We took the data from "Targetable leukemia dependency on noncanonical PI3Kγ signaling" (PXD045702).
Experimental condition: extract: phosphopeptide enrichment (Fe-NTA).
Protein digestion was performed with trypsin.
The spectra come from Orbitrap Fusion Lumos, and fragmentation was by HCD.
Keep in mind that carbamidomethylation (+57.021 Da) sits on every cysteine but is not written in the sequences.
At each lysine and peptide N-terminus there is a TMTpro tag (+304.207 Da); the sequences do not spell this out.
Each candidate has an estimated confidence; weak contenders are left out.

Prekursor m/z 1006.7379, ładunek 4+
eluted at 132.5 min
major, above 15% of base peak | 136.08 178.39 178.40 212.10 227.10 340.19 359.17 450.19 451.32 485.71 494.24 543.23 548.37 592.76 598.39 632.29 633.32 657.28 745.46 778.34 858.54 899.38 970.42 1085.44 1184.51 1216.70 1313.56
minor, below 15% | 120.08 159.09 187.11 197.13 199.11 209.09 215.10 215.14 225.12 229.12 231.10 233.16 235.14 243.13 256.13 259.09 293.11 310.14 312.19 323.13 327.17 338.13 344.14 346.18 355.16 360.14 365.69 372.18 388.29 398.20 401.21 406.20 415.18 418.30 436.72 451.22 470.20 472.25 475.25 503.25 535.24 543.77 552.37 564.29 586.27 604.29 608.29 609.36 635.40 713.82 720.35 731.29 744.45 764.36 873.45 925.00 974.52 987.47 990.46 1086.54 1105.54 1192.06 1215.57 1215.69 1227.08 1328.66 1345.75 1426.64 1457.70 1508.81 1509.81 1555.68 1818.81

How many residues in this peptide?
A total of 29 residues.

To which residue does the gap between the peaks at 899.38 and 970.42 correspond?
A gap of 71.04 fits alanine (A), residue mass 71.04.

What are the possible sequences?
GSDS[Phospho]PAADVEIEYVTEEPEIYEPNFIFFK, 0.98

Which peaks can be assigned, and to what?
- 745.46: y3
- 451.32: y1
- 598.39: y2
- 1216.70: y7
- 1085.44: b8
- 1184.51: b9
- 970.42: b7
- 227.10: internal-EP
- 1313.56: b10
- 340.19: internal-PEI
- 858.54: y4
- 212.10: internal-PN
- 359.17: internal-PNF
- 633.32: b4-H3PO4
- 899.38: b6
- 136.08: immonium Y
- 632.29: internal-PEIYE
- 1555.68: b12
- 243.13: internal-EI
- 1426.64: b11
- 564.29: b3
- 1086.54: b9-H3PO4
- 344.14: internal-DVE
- 372.18: internal-EIE
- 293.11: internal-EY
- 987.47: b8-H3PO4
- 199.11: internal-EP-CO
- 731.29: b4
- 231.10: internal-TE
- 120.08: immonium F
- 1215.57: b10-H3PO4
- 503.25: internal-PEIY
- 360.14: internal-TEE
- 472.25: internal-PNFI
- 1345.75: y8
- 215.10: internal-DV
- 1509.81: y9 iso1
- 259.09: internal-EE
- 355.16: internal-PAAD
- 1508.81: y9
- 229.12: internal-VE
- 209.09: internal-EP-H2O
- 215.14: internal-EI-CO
- 1328.66: b11-H3PO4
- 415.18: internal-ADVE
- 1457.70: b12-H3PO4
- 535.24: internal-EIEY
- 406.20: internal-IEY
- 187.11: internal-DV-CO
- 225.12: internal-EI-H2O

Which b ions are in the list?
b3, b4, b6, b7, b8, b9, b10, b11 and b12.